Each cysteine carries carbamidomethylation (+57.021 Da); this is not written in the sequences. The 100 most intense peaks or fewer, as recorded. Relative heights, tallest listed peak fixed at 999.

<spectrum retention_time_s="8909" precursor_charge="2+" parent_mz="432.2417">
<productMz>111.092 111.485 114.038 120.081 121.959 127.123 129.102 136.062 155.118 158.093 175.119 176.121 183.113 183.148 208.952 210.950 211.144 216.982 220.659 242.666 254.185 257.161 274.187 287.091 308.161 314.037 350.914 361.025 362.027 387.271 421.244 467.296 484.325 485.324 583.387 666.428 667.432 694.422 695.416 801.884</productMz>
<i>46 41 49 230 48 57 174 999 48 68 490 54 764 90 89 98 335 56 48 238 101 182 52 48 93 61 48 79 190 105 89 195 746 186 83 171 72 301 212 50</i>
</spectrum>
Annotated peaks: 158.093 is y1-17; 175.119 is y1; 176.121 is y1 13C; 183.113 is b2-98; 183.148 is int PL-28; 211.144 is int PL; 242.666 is y4^2+; 257.161 is y2-17; 274.187 is y2; 387.271 is y3; 467.296 is y4-17; 484.325 is y4; 485.324 is y4 13C; 583.387 is y5; 666.428 is y6-98; 667.432 is y6-98 13C
Best candidate: VT[Phospho]VPLVR
P(correct): 99%
Modifications: phosphorylation on T2; Chemical formula: C36H67N10O12P; Mass error: +1.3 ppm; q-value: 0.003; Protein match: RNA-binding protein Raly (RALY, Q9UKM9); Protein positions: 150-156; Measured neutral mass: 862.469 Da; Order not shown by the fragments: V1-T2

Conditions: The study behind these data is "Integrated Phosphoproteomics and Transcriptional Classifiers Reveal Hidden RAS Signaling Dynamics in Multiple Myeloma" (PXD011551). Source organism: Homo sapiens. Recorded for this sample: health: multiple myeloma; strain: MM.1S; extract: phosphopeptide enrichment (Fe3+-IMAC). The proteins had been digested by trypsin. Measured on Q Exactive Plus (HCD).